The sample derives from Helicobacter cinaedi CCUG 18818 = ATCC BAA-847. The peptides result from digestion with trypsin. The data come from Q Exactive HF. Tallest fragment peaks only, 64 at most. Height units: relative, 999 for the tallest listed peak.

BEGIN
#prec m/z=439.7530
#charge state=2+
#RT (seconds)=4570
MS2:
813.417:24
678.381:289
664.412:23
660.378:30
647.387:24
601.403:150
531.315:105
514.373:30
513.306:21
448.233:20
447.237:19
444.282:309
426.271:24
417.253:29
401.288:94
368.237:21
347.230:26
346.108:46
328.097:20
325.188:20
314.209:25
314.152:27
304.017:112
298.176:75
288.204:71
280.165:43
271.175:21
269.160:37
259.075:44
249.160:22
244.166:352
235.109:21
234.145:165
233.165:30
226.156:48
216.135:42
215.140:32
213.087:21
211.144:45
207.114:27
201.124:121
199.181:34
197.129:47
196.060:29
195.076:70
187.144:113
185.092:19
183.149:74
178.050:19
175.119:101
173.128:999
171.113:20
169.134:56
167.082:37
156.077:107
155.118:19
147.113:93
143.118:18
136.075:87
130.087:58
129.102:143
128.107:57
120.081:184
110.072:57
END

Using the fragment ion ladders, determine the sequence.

Since the precursor at m/z 439.7530 has charge 2+, its neutral mass is 877.491 Da.

y series from the C-terminal end, starting value H2O + H+ (19.018):
y1 147.113: +128.095 = K
y2 234.145: +87.032 = S
y3 347.230: +113.085 = L/I
y4 444.282: +97.052 = P
y5 531.315: +87.033 = S
y6 678.381: +147.066 = F
From the last y ion up to MH+: 200.12 = a gap that could be L/I + S, or T + V

Reading, N- to C-terminus: <200.12>FSPLSK (unresolved stretches are given as masses). L stands for leucine or isoleucine, which have the same mass.

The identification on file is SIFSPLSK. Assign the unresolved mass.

200.12 = SI (calculated 200.116)
The whole peptide comes to 877.491 Da, against 877.491 measured.

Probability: 99%
Matched peaks:
147.113: y1
234.145: y2
347.230: y3
444.282: y4
531.315: y5
678.381: y6
201.124: b2
129.102: y1-H2O
130.087: y1-NH3
216.135: y2-H2O
426.271: y4-H2O
513.306: y5-H2O
660.378: y6-H2O
173.128: a2
167.082: internal SP-H2O
183.149: internal PL-CO
185.092: internal SP
207.114: internal FS-CO
211.144: internal PL
235.109: internal FS
280.165: internal SPL-H2O
298.176: internal SPL
120.081: imm F